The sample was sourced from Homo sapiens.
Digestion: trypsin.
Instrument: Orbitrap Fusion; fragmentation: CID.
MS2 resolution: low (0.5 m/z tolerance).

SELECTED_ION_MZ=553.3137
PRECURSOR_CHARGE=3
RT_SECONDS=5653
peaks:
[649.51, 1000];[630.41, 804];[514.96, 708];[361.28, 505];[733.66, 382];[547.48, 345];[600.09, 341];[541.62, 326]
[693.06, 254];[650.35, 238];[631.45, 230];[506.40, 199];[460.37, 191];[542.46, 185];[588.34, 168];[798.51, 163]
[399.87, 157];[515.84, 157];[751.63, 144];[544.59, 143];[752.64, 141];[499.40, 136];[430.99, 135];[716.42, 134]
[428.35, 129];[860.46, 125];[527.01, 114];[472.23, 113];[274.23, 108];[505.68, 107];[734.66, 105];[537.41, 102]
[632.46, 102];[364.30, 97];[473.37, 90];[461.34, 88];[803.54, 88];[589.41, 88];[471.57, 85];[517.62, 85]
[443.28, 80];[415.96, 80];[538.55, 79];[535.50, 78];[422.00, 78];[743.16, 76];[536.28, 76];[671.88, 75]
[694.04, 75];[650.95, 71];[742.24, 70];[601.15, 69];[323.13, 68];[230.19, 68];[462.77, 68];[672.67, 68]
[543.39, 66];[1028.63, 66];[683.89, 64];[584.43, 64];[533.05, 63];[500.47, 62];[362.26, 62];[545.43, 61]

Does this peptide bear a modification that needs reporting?
Yes, the following: a TMT 6/10/11-plex tag on the N-terminus.

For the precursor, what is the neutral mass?
By the relation M = (m/z − 1.00728) × 3, M is 1656.919 Da.

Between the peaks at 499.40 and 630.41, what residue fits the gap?
The gap equals 131.01 and corresponds to methionine (M), which has a residue mass of 131.04.

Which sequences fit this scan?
{"(tmt)-VAVMPAGSQQVSVR": "very strong, 99%"}

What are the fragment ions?
274.23  y2
361.28  y3
362.26  y3 isotope
428.35  b7++
430.99  y8++
443.28  y4-NH3
460.37  y4
462.77  b8-H2O++
499.40  b3
500.47  b3 isotope
514.96  y10++
527.01  b9-H2O++
547.48  parent-H2O+++
588.34  y5
589.41  y5 isotope
600.09  b10++
630.41  b4
631.45  b4 isotope
649.51  b11++
683.89  b12-H2O++
693.06  b12++
716.42  y6
733.66  b13-H2O++
798.51  b6
803.54  y7
860.46  y8
1028.63  y10